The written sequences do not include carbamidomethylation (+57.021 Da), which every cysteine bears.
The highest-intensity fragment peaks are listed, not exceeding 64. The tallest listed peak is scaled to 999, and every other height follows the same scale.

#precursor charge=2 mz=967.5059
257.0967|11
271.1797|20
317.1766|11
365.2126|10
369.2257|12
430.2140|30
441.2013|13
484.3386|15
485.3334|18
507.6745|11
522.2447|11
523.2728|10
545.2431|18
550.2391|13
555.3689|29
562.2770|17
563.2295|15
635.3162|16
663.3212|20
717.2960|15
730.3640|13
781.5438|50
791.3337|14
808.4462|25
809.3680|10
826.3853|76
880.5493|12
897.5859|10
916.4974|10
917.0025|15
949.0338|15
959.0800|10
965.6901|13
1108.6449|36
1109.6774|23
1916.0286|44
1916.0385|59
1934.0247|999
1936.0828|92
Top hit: GNFKDTYPDDLLAPVLR
Reliability: 90%
Modifications: none
Elemental formula: C88H136N22O27
Theoretical neutral mass: 1932.9945 Da
Mass error: +1.4 ppm
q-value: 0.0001
Protein match: 3-ketoacyl-CoA thiolase 2, peroxisomal (PED1, Q56WD9)
Location: 68-84
Precursor neutral mass: 1932.997 Da
Stretches of unproven order: G1-F3, K4-D5, P8-D10, P14-R17
Peak labels:
271.1797 y2-NH3
430.2140 b4-NH3
484.3386 y4
545.2431 b5-NH3
555.3689 y5
562.2770 b5
663.3212 b6
781.5438 y7
808.4462 y14^2
809.3680 b7-NH3
826.3853 b7
1108.6449 y10
1934.0247 parent

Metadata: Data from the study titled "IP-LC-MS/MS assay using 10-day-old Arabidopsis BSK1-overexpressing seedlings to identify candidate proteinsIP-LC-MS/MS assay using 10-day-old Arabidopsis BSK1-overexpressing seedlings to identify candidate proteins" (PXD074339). The sample was obtained from Arabidopsis thaliana. Experimental condition: material: seedlings; time: 10 days; extract: anti-GFP immunoprecipitation. The digesting enzyme was trypsin. MS instrument: timsTOF Pro | fragmentation: CID.